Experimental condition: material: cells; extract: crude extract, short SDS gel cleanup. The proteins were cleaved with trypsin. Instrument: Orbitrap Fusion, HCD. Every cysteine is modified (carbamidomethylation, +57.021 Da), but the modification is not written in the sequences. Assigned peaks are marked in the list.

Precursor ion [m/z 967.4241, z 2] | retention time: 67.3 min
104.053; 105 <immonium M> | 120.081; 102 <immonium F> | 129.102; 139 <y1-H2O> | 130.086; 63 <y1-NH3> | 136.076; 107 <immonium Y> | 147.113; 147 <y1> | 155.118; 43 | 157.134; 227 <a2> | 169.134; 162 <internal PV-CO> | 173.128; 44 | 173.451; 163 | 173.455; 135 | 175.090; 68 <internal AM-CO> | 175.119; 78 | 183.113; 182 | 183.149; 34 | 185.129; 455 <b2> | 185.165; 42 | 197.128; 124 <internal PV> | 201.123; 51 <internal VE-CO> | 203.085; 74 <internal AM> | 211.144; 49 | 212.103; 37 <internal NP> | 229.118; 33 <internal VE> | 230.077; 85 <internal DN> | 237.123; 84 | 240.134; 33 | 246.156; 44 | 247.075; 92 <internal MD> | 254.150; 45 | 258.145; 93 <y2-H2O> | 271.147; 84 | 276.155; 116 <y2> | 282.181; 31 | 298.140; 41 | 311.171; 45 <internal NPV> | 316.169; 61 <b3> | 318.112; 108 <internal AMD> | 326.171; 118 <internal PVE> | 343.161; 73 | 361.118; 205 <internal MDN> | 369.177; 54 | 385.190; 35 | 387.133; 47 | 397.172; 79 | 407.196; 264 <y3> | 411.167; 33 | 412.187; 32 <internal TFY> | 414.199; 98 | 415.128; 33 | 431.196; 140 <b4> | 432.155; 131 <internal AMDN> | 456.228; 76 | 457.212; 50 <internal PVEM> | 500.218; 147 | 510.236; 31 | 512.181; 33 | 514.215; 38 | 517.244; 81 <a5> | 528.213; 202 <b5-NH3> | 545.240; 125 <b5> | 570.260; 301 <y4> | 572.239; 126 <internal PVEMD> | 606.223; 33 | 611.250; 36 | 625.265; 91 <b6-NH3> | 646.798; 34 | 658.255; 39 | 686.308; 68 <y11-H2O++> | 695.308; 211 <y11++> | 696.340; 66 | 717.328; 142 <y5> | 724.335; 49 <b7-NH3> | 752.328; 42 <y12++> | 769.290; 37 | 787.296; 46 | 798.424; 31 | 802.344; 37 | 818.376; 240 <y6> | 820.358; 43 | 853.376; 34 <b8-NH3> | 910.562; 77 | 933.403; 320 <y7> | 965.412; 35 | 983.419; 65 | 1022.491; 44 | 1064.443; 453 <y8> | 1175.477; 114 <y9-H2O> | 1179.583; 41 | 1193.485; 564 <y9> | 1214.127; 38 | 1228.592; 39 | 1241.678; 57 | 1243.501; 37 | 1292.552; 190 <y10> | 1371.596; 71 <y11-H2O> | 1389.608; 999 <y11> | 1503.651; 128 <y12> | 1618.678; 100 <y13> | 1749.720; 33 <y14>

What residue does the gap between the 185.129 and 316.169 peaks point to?
A difference of 131.040 is observed; it matches methionine (M), residue mass 131.040.

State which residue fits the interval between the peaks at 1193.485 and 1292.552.
The match is valine (V): gap 99.067, residue mass 99.068.

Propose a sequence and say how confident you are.
1) IAMDNPVEMDTFYMEK 99%